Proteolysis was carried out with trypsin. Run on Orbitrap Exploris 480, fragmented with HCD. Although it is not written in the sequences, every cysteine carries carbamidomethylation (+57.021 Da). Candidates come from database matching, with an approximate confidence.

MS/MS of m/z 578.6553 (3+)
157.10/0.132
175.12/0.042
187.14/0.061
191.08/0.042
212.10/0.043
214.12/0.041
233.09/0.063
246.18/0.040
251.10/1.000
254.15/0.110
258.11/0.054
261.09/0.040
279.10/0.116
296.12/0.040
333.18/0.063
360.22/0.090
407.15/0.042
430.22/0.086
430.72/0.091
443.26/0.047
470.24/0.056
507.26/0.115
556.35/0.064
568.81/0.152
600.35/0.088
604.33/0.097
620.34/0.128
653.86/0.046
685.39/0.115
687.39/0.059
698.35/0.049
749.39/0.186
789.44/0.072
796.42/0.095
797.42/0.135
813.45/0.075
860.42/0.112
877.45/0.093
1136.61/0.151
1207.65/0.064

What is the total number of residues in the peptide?
17 residues in total.

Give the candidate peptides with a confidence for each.
GVGTIVAPNKVEVHGEK - confident

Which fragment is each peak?
333.18 y(3); 470.24 y(4); 698.35 y(6); 797.42 y(7); 1136.61 y(10); 568.81 y(10)(2+); 1207.65 y(11); 604.33 y(11)(2+); 653.86 y(12)(2+); 789.44 y(15)(2+); 157.10 b(2); 214.12 b(3)
Likely co-fragmented peptide: DYQELM[Oxidation]NVK/2 at m/z 578.27, with 246.18 y(2); 279.10 b(2); 360.22 y(3); 407.15 b(3); 507.26 y(4); 620.34 y(5); 749.39 y(6); 877.45 y(7)